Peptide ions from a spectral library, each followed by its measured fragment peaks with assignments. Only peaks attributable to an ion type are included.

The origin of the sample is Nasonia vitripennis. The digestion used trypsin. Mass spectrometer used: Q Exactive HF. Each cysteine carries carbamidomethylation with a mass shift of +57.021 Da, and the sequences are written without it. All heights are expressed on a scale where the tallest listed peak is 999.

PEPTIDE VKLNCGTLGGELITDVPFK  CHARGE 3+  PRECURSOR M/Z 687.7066
```text
> (147.112, 122) (y1)
> (187.071, 60) (GE internal)
> (187.144, 54) (TL-CO internal)
> (197.128, 46) (VP internal)
> (199.180, 163) (LI-CO internal)
> (215.139, 75) (TL internal)
> (217.133, 86) (PF-CO internal)
> (227.176, 61) (LI internal)
> (228.134, 21) (LN internal)
> (228.170, 60) (b2)
> (243.133, 43) (EL internal)
> (244.092, 109) (GGE internal)
> (245.128, 102) (PF internal)
> (275.080, 17) (NC internal)
> (294.180, 89) (y2)
> (300.154, 48) (GEL internal)
> (312.155, 16) (DVP internal)
> (329.182, 18) (GTLG internal)
> (330.165, 19) (ITD internal)
> (357.177, 63) (LGGE internal)
> (373.221, 47) (y3-H2O)
> (391.233, 999) (y3)
> (410.234, 34) (y7++)
> (455.298, 17) (b4)
> (490.301, 326) (y4)
> (565.288, 37) (b11++)
> (605.328, 182) (y5)
> (615.322, 35) (b5)
> (706.375, 971) (y6)
> (755.381, 76) (b7-H2O)
> (756.375, 60) (b7-NH3)
> (773.394, 112) (b7)
> (819.459, 689) (y7)
> (869.453, 51) (b8-NH3)
> (932.545, 186) (y8)
> (943.504, 72) (b9)
> (1000.521, 101) (b10)
> (1111.557, 63) (b11-H2O)
> (1112.533, 63) (b11-NH3)
> (1118.599, 50) (y10)
> (1129.563, 454) (b11)
> (1214.659, 16) (a12)
> (1224.633, 16) (b12-H2O)
> (1225.622, 21) (b12-NH3)
> (1242.648, 209) (b12)
```
Estimated probability: 99%